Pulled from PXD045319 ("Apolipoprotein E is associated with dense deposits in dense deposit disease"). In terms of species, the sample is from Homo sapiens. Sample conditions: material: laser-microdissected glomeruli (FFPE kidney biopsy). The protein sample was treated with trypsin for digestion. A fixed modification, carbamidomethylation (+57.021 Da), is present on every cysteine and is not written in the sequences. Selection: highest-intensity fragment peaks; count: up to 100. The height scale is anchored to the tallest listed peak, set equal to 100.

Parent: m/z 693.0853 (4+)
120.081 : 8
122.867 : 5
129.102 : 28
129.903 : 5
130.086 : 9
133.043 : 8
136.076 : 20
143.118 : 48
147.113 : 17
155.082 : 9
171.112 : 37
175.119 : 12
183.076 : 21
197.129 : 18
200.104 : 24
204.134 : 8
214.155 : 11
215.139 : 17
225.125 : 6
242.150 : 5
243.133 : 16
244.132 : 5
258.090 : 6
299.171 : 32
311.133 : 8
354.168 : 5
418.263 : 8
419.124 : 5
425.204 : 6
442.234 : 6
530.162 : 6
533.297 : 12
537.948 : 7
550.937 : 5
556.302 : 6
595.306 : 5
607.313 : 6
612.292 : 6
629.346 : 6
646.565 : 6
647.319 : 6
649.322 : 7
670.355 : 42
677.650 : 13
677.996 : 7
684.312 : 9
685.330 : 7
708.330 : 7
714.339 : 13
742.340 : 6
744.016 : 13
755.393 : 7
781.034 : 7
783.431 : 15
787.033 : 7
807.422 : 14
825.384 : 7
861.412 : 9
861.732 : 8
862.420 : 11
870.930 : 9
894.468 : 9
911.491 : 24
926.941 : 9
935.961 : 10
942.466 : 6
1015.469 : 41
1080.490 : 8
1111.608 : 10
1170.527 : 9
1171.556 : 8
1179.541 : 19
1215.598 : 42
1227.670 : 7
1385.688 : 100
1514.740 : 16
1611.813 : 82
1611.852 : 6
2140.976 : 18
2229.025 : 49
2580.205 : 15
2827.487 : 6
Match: VAQLEAQCQ[Deamidated]EPCKDTVQIHDITGK
Confidence: good, 95%
Modifications: deamidation on Q9
Molecular formula: C115H189N33O42S2
Monoisotopic mass: 2768.3109 Da
Protein: Fibrinogen gamma chain (FGG, P02679)
Marked peaks: 129.102 -> y1-H2O; 130.086 -> y1-NH3; 133.043 -> Imm-C(cam); 143.118 -> a2; 147.113 -> y1; 171.112 -> b2; 197.129 -> internal IT-H2O; 200.104 -> internal AQ; 204.134 -> y2; 214.155 -> internal QL-CO; 215.139 -> internal IT; 225.125 -> internal LE-H2O; 242.150 -> internal QL; 243.133 -> internal LE; 258.090 -> internal PC; 299.171 -> b3; 418.263 -> y4; 419.124 -> internal CQ[Deamidated]E; 533.297 -> y5; 537.948 -> y14^3; 556.302 -> y10^2; 595.306 -> b6-NH3; 670.355 -> y6; 783.431 -> y7; 862.420 -> y15-NH3^2; 870.930 -> y15^2; 894.468 -> y8-NH3; 911.491 -> y8; 926.941 -> y16-NH3^2; 1015.469 -> y17^2; 1111.608 -> y10; 1170.527 -> y20-H2O^2; 1179.541 -> y20^2; 1514.740 -> y13; 1611.813 -> y14; 2140.976 -> y18-NH3; 2229.025 -> y19